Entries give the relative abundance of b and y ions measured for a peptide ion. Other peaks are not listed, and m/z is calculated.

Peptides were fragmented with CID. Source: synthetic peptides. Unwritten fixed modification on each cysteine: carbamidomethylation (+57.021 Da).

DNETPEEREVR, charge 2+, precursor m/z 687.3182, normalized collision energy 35
230.077 / 2 b2+
274.187 / 8 y2+
344.690 / 2 y5++
359.120 / 2 b3+
403.230 / 2 y3+
457.738 / 5 y7++
460.167 / 2 b4+
486.207 / 6 b8++
508.262 / 25 y8++
559.331 / 6 y4+
572.783 / 2 y9++
629.805 / 100 y10++
914.469 / 3 y7+
1100.449 / 7 b9+
1199.517 / 5 b10+

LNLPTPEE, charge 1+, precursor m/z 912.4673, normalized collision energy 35
341.218 / 5 b3+
374.156 / 40 y3+
475.203 / 2 y4+
539.319 / 21 b5+
572.256 / 100 y5+
685.340 / 28 y6+
765.414 / 23 b7+
799.383 / 2 y7+

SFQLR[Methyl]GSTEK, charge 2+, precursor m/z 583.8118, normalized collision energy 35
235.108 / 6 b2+
276.155 / 7 y2+
363.166 / 8 b3+
377.203 / 8 y3+
402.732 / 2 y7++
446.238 / 1 b8++
464.235 / 4 y4+
466.762 / 26 y8++
476.250 / 4 b4+
510.759 / 3 b9++
521.257 / 20 y5+
540.296 / 11 y9++
646.367 / 16 b5+
691.373 / 13 y6+
703.389 / 5 b6+
790.421 / 15 b7+
804.457 / 22 y7+
891.468 / 27 b8+
932.516 / 20 y8+
1020.511 / 100 b9+

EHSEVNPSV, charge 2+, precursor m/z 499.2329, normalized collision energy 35
205.118 / 2 y2+
267.109 / 2 b2+
302.171 / 70 y3+
397.177 / 11 b7++
416.214 / 21 y4+
440.693 / 100 b8++
483.183 / 2 b4+
582.252 / 20 b5+
696.295 / 75 b6+
731.357 / 1 y7+
793.348 / 1 b7+
880.380 / 12 b8+

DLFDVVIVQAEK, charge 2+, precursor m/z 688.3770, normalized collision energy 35
229.118 / 6 b2+
276.155 / 5 y2+
347.193 / 26 y3+
376.187 / 11 b3+
393.740 / 1 y7++
443.274 / 7 y8++
475.251 / 55 y4+
491.214 / 17 b4+
574.320 / 85 y5+
590.282 / 65 b5+
630.864 / 3 y11++
786.472 / 100 y7+
802.435 / 51 b7+
885.540 / 19 y8+
901.503 / 57 b8+
1000.567 / 33 y9+
1029.562 / 18 b9+
1100.599 / 11 b10+
1147.636 / 22 y10+
1229.641 / 23 b11+

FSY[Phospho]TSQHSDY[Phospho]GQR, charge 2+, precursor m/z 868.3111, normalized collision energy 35
303.178 / 1 y2+
360.199 / 5 y3+
471.677 / 2 y7++
478.137 / 5 b3+
509.687 / 4 b8++
535.706 / 4 y8++
567.200 / 2 b9++
579.185 / 4 b4+
603.229 / 20 y4+
629.746 / 7 y10++
666.217 / 4 b5+
688.715 / 1 b10++
717.226 / 3 b11++
718.256 / 7 y5+
751.261 / 13 y11++
781.255 / 2 b12++
794.276 / 8 b6+
794.777 / 100 y12++
805.288 / 50 y6+
931.335 / 8 b7+
942.347 / 29 y7+
1018.367 / 5 b8+
1070.405 / 2 y8+
1133.394 / 21 b9+
1157.437 / 7 y9+
1258.485 / 10 y10+
1376.423 / 4 b10+
1561.503 / 3 b12+

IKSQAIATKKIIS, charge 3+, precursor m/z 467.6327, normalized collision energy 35
219.134 / 2 y2+
242.186 / 7 b2+
321.203 / 3 b6++
329.218 / 2 b3+
332.218 / 1 y3+
345.231 / 4 y6++
356.721 / 1 b7++
380.750 / 5 y7++
407.245 / 1 b8++
437.292 / 2 y8++
457.277 / 1 b4+
460.313 / 2 y4+
471.293 / 2 b9++
472.811 / 3 y9++
528.314 / 22 b5+
535.340 / 2 b10++
536.840 / 7 y10++
580.356 / 100 y11++
588.408 / 3 y5+
591.882 / 6 b11++
641.398 / 4 b6+
644.403 / 20 y12++
648.424 / 7 b12++
689.456 / 4 y6+
712.435 / 1 b7+
760.493 / 6 y7+
873.577 / 1 y8+
941.578 / 2 b9+
944.614 / 1 y9+

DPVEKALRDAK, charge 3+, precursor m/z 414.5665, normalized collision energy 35
218.150 / 49 y2+
312.155 / 3 b3+
401.251 / 8 y7++
441.198 / 3 b4+
455.261 / 49 b8++
465.772 / 22 y8++
489.278 / 3 y4+
512.775 / 100 b9++
515.306 / 24 y9++
548.293 / 3 b10++
563.833 / 11 y10++

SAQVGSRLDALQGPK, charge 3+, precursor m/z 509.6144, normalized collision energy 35
159.076 / 5 b2+
287.135 / 13 b3+
301.187 / 5 y3+
343.683 / 5 b7++
386.203 / 22 b4+
400.225 / 5 b8++
429.246 / 4 y4+
443.225 / 3 b5+
457.738 / 13 b9++
493.257 / 3 b10++
499.293 / 5 y9++
530.257 / 1 b6+
542.330 / 17 y5+
549.799 / 3 b11++
571.320 / 72 y11++
613.367 / 11 y6+
620.854 / 100 y12++
684.883 / 71 y13++
686.358 / 21 b7+
690.865 / 2 b14++
720.402 / 1 y14++
728.394 / 8 y7+
841.478 / 2 y8+

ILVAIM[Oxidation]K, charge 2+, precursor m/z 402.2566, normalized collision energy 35
147.113 / 1 y1+
227.175 / 100 b2+
289.173 / 4 y5++
294.148 / 3 y2+
326.244 / 16 b3+
345.715 / 3 y6++
407.232 / 7 y3+
478.269 / 47 y4+
510.365 / 2 b5+
577.338 / 83 y5+
657.400 / 3 b6+
690.422 / 20 y6+

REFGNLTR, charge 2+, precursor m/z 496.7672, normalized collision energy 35
175.119 / 68 y1+
252.150 / 7 y4++
276.167 / 10 y2+
280.661 / 2 y5++
286.151 / 19 b2+
354.195 / 3 y6++
359.188 / 5 b6++
389.251 / 10 y3+
409.711 / 19 b7++
418.717 / 2 y7++
433.219 / 17 b3+
490.241 / 8 b4+
503.294 / 3 y4+
560.315 / 22 y5+
604.284 / 59 b5+
707.383 / 100 y6+
717.368 / 75 b6+
818.416 / 97 b7+
836.426 / 90 y7+

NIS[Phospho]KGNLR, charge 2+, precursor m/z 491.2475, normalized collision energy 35
175.119 / 16 y1+
228.134 / 12 b2+
230.137 / 3 y4++
262.117 / 3 b4++
288.203 / 12 y2+
294.185 / 2 y5++
347.650 / 2 b6++
377.684 / 17 y6++
395.133 / 15 b3+
402.246 / 9 y3+
404.192 / 3 b7++
434.226 / 100 y7++
459.267 / 76 y4+
523.228 / 6 b4+
580.249 / 3 b5+
587.362 / 32 y5+
694.292 / 4 b6+
754.361 / 28 y6+
807.376 / 10 b7+
867.445 / 1 y7+

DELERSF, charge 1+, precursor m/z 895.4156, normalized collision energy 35
358.161 / 2 b3+
409.219 / 9 y3+
487.203 / 2 b4+
538.262 / 1 y4+
643.305 / 12 b5+
651.346 / 28 y5+
730.337 / 8 b6+
780.389 / 100 y6+

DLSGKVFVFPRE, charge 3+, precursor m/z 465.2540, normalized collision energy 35
201.111 / 23 y3++
229.118 / 16 b2+
274.645 / 7 y4++
316.150 / 2 b3+
324.179 / 3 y5++
374.205 / 2 b7++
397.713 / 2 y6++
401.214 / 28 y3+
423.740 / 9 b8++
447.248 / 4 y7++
497.274 / 5 b9++
501.267 / 1 b5+
539.806 / 14 y9++
548.283 / 19 y4+
583.322 / 100 y10++
600.335 / 2 b6+
647.351 / 5 y5+
747.404 / 4 b7+
846.472 / 4 b8+